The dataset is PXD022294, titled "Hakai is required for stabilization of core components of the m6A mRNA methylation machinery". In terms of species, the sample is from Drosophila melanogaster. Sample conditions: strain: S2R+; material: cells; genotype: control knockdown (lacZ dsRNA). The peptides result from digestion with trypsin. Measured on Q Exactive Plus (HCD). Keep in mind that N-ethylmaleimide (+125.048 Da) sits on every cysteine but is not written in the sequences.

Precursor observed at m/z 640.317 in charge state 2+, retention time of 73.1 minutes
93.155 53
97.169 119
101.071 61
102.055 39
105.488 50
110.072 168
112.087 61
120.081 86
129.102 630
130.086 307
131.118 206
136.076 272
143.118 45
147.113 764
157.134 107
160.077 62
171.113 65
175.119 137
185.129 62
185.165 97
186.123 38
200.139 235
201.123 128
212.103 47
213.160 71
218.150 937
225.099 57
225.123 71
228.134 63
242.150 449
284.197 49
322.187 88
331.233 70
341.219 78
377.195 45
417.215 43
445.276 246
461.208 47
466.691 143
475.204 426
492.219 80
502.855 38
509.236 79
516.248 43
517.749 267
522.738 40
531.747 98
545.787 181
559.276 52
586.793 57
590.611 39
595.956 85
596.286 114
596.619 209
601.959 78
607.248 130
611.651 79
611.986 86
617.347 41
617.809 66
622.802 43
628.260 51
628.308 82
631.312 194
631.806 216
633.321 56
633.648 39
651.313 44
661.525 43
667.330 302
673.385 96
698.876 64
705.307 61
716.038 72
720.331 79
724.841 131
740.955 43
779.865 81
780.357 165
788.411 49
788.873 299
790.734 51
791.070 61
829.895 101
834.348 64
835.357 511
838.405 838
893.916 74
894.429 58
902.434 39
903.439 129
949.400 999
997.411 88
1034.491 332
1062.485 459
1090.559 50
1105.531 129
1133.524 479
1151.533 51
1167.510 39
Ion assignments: y1 147.113, y2 218.150, y3 331.233, y4 445.276, y6 673.385, y7 788.411, y8 903.439, b3 377.195, b4 492.219, b5 607.248, b6 720.331, b7 835.357, b8 949.400, b8++ 475.204, b9 1062.485, b9++ 531.747, b10 1133.524, y1-H2O 129.102, y1-NH3 130.086, y2-H2O 200.139, y2-NH3 201.123, b8-NH3++ 466.691, b9-H2O++ 522.738, a9 1034.491, a10 1105.531, parent-H2O++ 631.312, parent-NH3++ 631.806, internal IA-CO 157.134, internal IA 185.129, internal NI 228.134, R-NH3 immonium 112.087, Y immonium 136.076
Top hit: YGRDDIDNIAK 99%
Modified residues: none
Chemical formula: C54H86N16O20
Monoisotopic mass: 1278.6204 Da
Explained intensity: 55%
Bond coverage: 8 of 10
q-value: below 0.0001
Observed mass: 1278.619 Da
Stretches of unproven order: Y1-R3